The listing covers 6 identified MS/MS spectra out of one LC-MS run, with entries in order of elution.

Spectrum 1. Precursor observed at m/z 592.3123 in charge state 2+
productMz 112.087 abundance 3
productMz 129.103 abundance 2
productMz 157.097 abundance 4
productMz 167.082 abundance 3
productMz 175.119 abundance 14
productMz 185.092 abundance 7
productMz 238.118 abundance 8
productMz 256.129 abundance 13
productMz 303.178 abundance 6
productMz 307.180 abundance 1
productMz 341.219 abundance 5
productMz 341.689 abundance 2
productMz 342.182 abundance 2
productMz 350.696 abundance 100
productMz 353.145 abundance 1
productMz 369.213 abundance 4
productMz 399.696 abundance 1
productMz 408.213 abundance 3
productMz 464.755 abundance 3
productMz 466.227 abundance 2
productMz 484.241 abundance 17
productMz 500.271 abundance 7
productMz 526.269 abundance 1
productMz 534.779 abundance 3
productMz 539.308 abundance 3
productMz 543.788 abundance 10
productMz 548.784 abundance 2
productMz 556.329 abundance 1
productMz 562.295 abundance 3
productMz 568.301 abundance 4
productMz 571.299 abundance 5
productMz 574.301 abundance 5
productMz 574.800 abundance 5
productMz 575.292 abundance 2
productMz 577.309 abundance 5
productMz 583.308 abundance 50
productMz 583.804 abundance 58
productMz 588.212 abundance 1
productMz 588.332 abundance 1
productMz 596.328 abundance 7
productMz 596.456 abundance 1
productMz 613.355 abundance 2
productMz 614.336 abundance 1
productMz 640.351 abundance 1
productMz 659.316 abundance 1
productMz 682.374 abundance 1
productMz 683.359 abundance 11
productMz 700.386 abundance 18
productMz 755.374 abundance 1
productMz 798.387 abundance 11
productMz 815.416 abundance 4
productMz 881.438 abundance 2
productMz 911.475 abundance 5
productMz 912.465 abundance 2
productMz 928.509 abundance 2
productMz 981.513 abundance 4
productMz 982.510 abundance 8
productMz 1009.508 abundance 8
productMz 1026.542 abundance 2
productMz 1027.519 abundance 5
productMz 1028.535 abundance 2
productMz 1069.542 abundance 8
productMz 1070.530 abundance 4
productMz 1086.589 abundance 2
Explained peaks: 350.696: y7 2+, 583.804: precursor-NH3 2+, 583.308: precursor-H2O 2+, 700.386: y7, 484.241: b5, 175.119: y1, 256.129: b3, 798.387: y8-NH3, 683.359: y7-NH3, 543.788: y11 2+, 1069.542: y11-NH3, 982.510: y10-NH3, 1009.508: b11, 238.118: b3-H2O, 500.271: y10 2+, 185.092: b2, 596.328: y6-NH3, 303.178: y3, 341.219: a4, 911.475: y9-NH3, 981.513: y10-H2O, 157.097: a2, 815.416: y8, 369.213: b4, 534.779: y11-H2O 2+, 408.213: y8 2+, 167.082: b2-H2O, 464.755: y9 2+, 539.308: y5-NH3, 112.087: imm(R-NH3), 613.355: y6, 341.689: y7-H2O 2+, 342.182: y7-NH3 2+, 466.227: b5-H2O, 399.696: y8-NH3 2+, 556.329: y5, 682.374: y7-H2O, 307.180: y6 2+
What it could be:
1. PSALDSGPRGAR: 99%
Mods: none; Precursor mass error: -0.4 ppm; Backbone bonds with an ion: 9 of 11

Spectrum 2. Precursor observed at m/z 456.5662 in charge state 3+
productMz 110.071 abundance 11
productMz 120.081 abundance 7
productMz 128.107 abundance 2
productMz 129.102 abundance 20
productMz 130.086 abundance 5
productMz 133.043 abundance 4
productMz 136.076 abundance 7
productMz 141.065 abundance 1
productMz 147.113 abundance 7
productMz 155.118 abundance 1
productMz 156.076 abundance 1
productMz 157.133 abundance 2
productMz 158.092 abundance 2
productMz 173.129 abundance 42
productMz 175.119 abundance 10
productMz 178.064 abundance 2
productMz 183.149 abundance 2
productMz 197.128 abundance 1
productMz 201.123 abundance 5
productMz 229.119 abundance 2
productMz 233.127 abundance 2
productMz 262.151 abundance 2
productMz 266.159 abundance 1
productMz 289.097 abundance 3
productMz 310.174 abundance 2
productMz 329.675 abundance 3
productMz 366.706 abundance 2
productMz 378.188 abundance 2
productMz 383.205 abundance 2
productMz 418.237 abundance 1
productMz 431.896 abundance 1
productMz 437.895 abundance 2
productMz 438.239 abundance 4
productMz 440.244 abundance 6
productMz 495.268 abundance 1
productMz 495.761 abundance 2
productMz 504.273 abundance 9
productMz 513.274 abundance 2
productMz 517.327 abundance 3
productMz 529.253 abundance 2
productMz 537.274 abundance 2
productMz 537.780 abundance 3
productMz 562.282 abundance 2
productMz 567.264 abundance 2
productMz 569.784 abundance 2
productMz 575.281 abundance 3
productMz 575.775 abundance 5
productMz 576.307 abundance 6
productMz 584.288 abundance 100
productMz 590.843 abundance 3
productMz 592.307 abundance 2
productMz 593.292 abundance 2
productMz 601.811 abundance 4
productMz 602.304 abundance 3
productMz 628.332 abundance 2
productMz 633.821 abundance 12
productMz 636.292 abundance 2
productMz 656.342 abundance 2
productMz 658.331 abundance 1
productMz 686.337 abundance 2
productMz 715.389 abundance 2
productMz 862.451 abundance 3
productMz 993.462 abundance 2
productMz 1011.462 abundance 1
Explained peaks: 584.288: y10 2+, 173.129: a2, 633.821: y11 2+, 175.119: y1, 504.273: y9 2+, 120.081: imm(F), 440.244: y8 2+, 576.307: y6, 201.123: b2, 575.775: y10-NH3 2+, 133.043: imm(C(cam)), 575.281: y10-H2O 2+, 289.097: int C(cam)Q, 862.451: y8-NH3, 158.092: y1-NH3, 495.761: y9-NH3 2+, 715.389: y7-NH3, 366.706: y7 2+, 418.237: y4, 495.268: y9-H2O 2+
What it could be:
1. TVC(cam)QFRASATAR: 99%
Mods: carbamidomethylation on C3; Precursor mass error: -0.6 ppm; Backbone bonds with an ion: 8 of 11

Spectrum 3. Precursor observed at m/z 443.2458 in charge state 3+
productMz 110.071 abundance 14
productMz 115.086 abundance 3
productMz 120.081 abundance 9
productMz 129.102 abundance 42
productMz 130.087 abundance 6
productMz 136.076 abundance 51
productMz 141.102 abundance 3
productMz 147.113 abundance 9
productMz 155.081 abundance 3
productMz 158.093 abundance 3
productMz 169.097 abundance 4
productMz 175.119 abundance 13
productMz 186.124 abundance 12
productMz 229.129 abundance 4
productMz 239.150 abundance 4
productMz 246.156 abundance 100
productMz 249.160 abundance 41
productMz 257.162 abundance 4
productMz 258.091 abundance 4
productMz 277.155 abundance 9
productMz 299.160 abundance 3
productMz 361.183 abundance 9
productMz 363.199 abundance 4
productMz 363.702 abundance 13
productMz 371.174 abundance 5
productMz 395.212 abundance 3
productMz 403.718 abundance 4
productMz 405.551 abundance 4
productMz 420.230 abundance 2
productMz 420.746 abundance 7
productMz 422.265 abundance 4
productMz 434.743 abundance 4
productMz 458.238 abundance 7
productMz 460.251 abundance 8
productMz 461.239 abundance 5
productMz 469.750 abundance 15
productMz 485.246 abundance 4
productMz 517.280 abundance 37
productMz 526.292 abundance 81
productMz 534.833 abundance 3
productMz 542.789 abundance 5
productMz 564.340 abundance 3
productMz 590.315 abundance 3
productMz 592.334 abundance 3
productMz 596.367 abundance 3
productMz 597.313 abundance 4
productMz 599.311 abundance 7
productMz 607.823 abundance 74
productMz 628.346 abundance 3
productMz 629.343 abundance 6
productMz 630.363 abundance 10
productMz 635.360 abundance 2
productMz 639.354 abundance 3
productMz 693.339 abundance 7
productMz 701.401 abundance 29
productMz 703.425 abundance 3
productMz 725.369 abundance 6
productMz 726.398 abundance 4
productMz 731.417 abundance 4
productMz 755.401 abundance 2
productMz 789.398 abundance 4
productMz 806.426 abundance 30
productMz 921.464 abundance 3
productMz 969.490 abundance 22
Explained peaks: 246.156: y2, 526.292: y10 2+, 607.823: y11 2+, 136.076: imm(Y), 249.160: a2, 469.750: y9 2+, 110.071: imm(H), 175.119: y1, 277.155: b2, 361.183: y3, 460.251: y4, 599.311: y11-NH3 2+, 725.369: y7, 461.239: y9-NH3 2+, 405.551: y11 3+, 731.417: b7, 597.313: y5, 434.743: b8 2+, 229.129: y2-NH3, 703.425: a7, 299.160: y5 2+, 158.093: y1-NH3, 921.464: y9-NH3
What it could be:
1. LYLGRGAHVDAR: 99%
Mods: none; Precursor mass error: -0.1 ppm; Backbone bonds with an ion: 9 of 11

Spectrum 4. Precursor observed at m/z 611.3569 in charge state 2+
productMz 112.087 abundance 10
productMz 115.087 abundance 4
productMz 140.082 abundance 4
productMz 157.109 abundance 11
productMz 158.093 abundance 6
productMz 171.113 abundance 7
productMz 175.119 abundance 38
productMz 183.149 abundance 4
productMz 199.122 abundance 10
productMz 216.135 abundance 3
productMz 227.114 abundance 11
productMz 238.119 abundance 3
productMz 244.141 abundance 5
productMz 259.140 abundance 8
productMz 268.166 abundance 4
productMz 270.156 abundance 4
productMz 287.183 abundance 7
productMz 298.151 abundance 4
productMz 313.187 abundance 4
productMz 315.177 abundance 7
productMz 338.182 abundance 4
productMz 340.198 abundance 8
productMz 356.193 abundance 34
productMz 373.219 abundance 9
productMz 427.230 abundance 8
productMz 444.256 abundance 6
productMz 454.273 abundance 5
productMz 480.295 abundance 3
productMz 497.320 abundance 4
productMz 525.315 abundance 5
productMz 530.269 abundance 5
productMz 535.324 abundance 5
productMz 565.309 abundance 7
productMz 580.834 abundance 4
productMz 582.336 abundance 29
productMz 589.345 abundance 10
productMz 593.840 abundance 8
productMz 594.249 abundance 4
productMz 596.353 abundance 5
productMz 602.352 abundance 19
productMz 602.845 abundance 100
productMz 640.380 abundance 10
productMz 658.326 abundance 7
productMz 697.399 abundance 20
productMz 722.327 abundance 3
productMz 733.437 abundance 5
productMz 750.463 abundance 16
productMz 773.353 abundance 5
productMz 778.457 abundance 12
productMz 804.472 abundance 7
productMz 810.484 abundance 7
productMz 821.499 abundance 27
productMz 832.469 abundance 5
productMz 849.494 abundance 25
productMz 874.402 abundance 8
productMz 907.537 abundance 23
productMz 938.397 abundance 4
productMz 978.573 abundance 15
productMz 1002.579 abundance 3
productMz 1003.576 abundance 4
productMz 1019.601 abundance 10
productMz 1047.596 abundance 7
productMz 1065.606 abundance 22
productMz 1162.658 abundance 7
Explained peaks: 602.845: precursor-NH3 2+, 175.119: y1, 356.193: y3-NH3, 582.336: b6, 821.499: a9, 849.494: b9, 907.537: y9, 1065.606: y11, 697.399: y7, 602.352: precursor-H2O 2+, 750.463: a8, 978.573: y10, 778.457: b8, 227.114: b2-NH3, 157.109: y1-H2O, 640.380: y6, 112.087: imm(R-NH3), 1019.601: a11, 373.219: y3, 427.230: y4-NH3, 340.198: b7 2+, 259.140: y2-NH3, 1047.596: b11, 287.183: a3, 171.113: int LG, 315.177: b3, 810.484: y8, 565.309: b6-NH3, 158.093: y1-NH3, 444.256: y4, 525.315: b5, 832.469: b9-NH3, 244.141: b2, 535.324: int PLGPVA, 454.273: y9 2+, 298.151: b3-NH3, 497.320: a5, 268.166: int PLG
What it could be:
1. RSAPLGPVAPTR: 99%
Mods: none; Precursor mass error: +0.2 ppm; Backbone bonds with an ion: 10 of 11

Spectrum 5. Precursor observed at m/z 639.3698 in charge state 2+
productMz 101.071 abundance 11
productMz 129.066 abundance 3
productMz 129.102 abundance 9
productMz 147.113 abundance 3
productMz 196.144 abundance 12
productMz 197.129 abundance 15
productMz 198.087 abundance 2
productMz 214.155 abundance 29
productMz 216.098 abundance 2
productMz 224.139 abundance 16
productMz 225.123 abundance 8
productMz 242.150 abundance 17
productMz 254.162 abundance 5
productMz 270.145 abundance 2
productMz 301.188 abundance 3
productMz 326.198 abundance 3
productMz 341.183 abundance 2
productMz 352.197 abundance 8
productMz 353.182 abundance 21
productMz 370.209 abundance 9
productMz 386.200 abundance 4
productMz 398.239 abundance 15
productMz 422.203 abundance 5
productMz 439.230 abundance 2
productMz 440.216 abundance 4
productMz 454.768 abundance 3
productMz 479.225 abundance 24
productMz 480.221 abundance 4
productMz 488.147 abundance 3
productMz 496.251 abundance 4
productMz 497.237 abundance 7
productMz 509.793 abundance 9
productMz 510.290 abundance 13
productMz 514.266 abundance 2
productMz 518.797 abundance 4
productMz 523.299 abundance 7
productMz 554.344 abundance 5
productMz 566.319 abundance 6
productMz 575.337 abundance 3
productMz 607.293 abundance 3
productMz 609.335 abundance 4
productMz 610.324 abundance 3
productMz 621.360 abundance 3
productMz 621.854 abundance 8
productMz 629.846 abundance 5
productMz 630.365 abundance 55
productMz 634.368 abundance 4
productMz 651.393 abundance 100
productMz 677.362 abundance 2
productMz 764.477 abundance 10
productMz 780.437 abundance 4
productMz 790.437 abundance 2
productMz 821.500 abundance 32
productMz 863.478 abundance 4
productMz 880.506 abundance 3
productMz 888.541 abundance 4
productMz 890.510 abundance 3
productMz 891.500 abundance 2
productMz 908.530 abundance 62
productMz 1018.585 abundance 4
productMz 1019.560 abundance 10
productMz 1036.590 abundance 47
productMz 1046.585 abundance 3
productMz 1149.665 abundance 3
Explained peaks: 651.393: y6, 908.530: y9, 630.365: precursor-H2O 2+, 1036.590: y10, 821.500: y8, 214.155: a2, 353.182: b3-NH3, 242.150: b2, 224.139: b2-H2O, 398.239: y4, 510.290: y10-NH3 2+, 101.071: a1, 1019.560: y10-NH3, 764.477: y7, 370.209: b3, 509.793: y10-H2O 2+, 129.102: y1-H2O, 352.197: b3-H2O, 225.123: b2-NH3, 497.237: b5-NH3, 566.319: b11 2+, 254.162: int PR, 554.344: y5, 609.335: b6-H2O, 863.478: b8-NH3, 1018.585: y10-H2O, 440.216: b4-NH3, 386.200: int LQSG, 518.797: y10 2+, 496.251: b5-H2O, 634.368: y6-NH3, 147.113: y1, 301.188: y3, 326.198: y6 2+, 454.768: y9 2+, 610.324: b6-NH3, 880.506: b8, 1149.665: y11, 575.337: y11 2+, 198.087: int QS-H2O, 439.230: b4-H2O, 216.098: int QS, 891.500: y9-NH3, 514.266: b5
What it could be:
1. QLQSGLPRPPGK: 99%
Mods: none; Precursor mass error: -0.1 ppm; Backbone bonds with an ion: 10 of 11

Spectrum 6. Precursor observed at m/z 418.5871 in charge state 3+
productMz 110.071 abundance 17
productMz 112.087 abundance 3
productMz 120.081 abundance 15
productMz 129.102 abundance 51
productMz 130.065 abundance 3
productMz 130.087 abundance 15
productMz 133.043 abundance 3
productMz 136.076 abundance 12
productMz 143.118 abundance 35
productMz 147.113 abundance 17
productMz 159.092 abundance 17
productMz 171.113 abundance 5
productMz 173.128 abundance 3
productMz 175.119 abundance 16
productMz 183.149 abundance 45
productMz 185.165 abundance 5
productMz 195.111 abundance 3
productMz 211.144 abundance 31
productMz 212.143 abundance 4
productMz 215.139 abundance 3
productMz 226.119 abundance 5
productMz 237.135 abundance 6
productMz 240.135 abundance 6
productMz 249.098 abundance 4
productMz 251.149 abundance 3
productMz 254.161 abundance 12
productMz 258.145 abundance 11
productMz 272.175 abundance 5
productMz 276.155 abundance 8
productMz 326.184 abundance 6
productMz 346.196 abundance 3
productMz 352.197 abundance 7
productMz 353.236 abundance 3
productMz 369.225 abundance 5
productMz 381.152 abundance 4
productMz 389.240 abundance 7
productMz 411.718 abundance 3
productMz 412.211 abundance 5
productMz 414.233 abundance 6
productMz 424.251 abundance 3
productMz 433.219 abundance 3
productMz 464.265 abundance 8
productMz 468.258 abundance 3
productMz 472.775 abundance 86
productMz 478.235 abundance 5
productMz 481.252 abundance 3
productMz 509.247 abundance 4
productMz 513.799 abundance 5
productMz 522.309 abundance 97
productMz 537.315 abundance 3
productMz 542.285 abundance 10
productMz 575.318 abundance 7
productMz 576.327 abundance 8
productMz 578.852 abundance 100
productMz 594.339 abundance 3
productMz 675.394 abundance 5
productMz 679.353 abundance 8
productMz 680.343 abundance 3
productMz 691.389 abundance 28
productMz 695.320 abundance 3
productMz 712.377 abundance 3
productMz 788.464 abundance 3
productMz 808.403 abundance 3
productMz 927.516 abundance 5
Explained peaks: 578.852: y11 2+, 522.309: y10 2+, 472.775: y9 2+, 183.149: a2, 211.144: b2, 691.389: y7, 175.119: y1, 254.161: y2-H2O, 576.327: int PRPGPA, 464.265: y9-NH3 2+, 352.197: y3-NH3, 272.175: y2, 369.225: y3, 927.516: y9-NH3, 513.799: y10-NH3 2+, 226.119: int GPA, 537.315: y5, 424.251: y8 2+, 112.087: imm(R-NH3), 346.196: y7 2+, 195.111: int PP, 594.339: y6
What it could be:
1. PLVPRPGPAPPR: 99%
Mods: none; Precursor mass error: -0.8 ppm; Backbone bonds with an ion: 10 of 11

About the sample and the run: The sample: run type: standard. Fragmentation | HCD. The sample consists of synthetic peptides.